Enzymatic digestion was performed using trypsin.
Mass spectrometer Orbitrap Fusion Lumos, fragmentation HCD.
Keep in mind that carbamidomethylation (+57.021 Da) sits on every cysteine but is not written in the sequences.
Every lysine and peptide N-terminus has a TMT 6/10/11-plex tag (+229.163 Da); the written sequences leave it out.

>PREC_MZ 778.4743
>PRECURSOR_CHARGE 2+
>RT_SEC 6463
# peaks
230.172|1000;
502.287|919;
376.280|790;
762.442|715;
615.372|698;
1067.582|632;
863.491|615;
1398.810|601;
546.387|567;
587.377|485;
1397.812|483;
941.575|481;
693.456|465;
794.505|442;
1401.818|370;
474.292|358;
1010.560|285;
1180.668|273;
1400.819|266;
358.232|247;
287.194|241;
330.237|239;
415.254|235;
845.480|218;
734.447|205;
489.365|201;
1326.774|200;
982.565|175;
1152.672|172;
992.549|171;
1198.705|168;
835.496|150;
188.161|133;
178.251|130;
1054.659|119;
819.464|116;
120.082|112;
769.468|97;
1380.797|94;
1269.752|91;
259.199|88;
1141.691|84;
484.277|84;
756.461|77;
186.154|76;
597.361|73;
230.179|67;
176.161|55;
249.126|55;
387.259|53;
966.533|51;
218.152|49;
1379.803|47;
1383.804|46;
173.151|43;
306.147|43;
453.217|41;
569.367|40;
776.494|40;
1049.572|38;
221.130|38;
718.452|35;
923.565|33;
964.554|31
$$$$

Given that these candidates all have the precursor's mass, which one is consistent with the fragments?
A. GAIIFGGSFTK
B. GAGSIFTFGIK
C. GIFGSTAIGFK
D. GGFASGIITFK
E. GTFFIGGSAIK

B (GAGSIFTFGIK).

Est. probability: 99%
Matched peaks: 120.08: F immonium, 221.13: internal FT-28, 230.17: cleaved tag, 249.13: internal FT, 259.20: a1, 287.19: b1, 306.15: internal TFG, 330.24: a2, 358.23: b2, 376.28: y1, 387.26: a3, 415.25: b3, 453.22: internal FTFG, 474.29: a4, 484.28: b4-18, 489.37: y2, 502.29: b4, 546.39: y3, 587.38: a5, 597.36: b5-18, 615.37: b5, 693.46: y4, 734.45: a6, 762.44: b6, 769.47: precursor-18^2+, 776.49: y5-18, 794.51: y5, 835.50: a7, 845.48: b7-18, 863.49: b7, 923.57: y6-18, 941.58: y6, 982.57: a8, 992.55: b8-18, 1010.56: b8, 1049.57: b9-18, 1054.66: y7, 1067.58: b9, 1141.69: y8, 1152.67: a10, 1180.67: b10, 1198.71: y9, 1269.75: y10